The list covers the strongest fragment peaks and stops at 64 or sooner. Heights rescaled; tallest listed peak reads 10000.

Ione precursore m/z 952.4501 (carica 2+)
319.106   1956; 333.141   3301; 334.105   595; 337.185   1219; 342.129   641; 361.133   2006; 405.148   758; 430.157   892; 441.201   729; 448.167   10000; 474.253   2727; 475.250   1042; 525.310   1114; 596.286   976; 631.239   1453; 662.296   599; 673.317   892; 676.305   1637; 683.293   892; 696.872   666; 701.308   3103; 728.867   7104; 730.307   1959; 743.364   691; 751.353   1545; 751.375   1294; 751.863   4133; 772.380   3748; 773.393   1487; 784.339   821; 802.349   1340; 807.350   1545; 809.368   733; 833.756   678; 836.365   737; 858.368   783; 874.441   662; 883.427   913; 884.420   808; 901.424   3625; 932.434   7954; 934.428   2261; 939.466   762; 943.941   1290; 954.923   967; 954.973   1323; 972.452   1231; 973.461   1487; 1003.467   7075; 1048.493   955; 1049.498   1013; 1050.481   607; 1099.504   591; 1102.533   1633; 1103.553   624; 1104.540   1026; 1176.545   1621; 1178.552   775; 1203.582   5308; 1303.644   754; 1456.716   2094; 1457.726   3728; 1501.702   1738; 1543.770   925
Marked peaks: 932.434 [y7] | 1003.467 [y8 +A] | 1102.533 [y9 +V] | 1203.582 [y10 +T] | 1456.716 [y13 +PGV] | 728.867 [y13 2+] | 1543.770 [y14 +S] | 772.380 [y14 2+] | 361.133 [b2 +C[Propionamide]W] | 448.167 [b3 +S] | 701.308 [b6 +PGV] | 802.349 [b7 +T] | 901.424 [b8 +V] | 972.452 [b9 +A] | 939.466 [y8-CH4SO] | 696.872 [y13-CH4SO 2+] | 430.157 [b3-H2O] | 683.293 [b6-H2O] | 784.339 [b7-H2O] | 883.427 [b8-H2O] | 333.141 [a2] | 943.941 [precursor-NH3 2+] | 973.461 [b9 M+1]
ID: C[Propionamide]WSPGVTVAPEM[Oxidation]C[Propionamide]PIR
Conf.: 90%
Runners-up: none found
Elemental formula: C82H130N22O24S3; Calculated monoisotopic mass: 1902.8790 Da; Intensity explained: 57%; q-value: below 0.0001; Protein match: Fibrillin-1 (FBN1, P35555); Residues: 365-380; Taxon: Homo sapiens; Precursor neutral mass: 1902.886 Da; Order not shown by the fragments: C1-W2, P4-V6, P10-R16
Apparently also in the isolation window: AM[Oxidation]ADPEVQQIMSDPAMR [z=2] - 631.239 [b6] | 676.305 [y6] | 730.307 [b7] | 807.350 [y7] | 858.368 [b8] | 1048.493 [y9] | 1099.504 [b10] | 1176.545 [y10] | 1501.702 [y13]

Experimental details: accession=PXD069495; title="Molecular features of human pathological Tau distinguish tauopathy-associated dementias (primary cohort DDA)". Sample origin: Homo sapiens. Sample conditions: material: cerebral cortex; clinical group: Alzheimer disease; extract: sarkosyl-insoluble fraction. Protein cleavage by trypsin. Instrument for these spectra: timsTOF Pro.